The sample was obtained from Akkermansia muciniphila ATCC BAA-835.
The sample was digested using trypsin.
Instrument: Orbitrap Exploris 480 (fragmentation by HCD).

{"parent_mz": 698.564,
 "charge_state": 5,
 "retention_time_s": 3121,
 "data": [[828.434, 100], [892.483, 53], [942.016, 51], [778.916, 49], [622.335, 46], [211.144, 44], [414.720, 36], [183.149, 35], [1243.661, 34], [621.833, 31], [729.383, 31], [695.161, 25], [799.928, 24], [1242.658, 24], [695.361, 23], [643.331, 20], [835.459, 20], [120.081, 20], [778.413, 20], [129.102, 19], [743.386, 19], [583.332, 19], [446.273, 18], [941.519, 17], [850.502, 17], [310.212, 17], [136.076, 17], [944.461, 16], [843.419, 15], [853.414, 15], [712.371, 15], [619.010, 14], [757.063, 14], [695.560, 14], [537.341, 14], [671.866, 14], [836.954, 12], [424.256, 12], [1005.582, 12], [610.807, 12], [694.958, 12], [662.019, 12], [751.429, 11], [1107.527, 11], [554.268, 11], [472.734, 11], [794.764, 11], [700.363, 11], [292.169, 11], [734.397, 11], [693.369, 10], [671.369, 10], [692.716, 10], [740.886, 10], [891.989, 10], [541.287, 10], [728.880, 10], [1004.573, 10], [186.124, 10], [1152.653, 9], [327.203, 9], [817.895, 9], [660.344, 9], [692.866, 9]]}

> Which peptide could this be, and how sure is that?
FRPEERELLDVTLGKAEDAVLYTMEHGITR
Confidence: 99%

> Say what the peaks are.
y4+ (446.273), y5+ (583.332), y5++ (292.169), y6+ (712.371), y7+ (843.419), y9+ (1107.527), y9++ (554.268), y10++ (610.807), y11++ (660.344), y14++ (817.895), y15++ (853.414), b7+ (944.461), b7++ (472.734), b10++ (643.331), b11++ (692.866), b12++ (743.386), b13++ (799.928), b14++ (828.434), b15++ (892.483), b16+++ (619.010), b17+++ (662.019), b18+++ (700.363), b20+++ (757.063), b21+++ (794.764), y3-H2O++ (186.124), precursor-H2O^5 (694.958), precursor-NH3^5 (695.161), imm(F) (120.081), imm(Y) (136.076), b11++ isotope (693.369), precursor-NH3^5 isotope (695.361), precursor-NH3^5 2nd isotope (695.560)

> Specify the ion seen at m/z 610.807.
It is y10++ at m/z 610.807: the last 10 residues (LYTMEHGITR), charge 2+.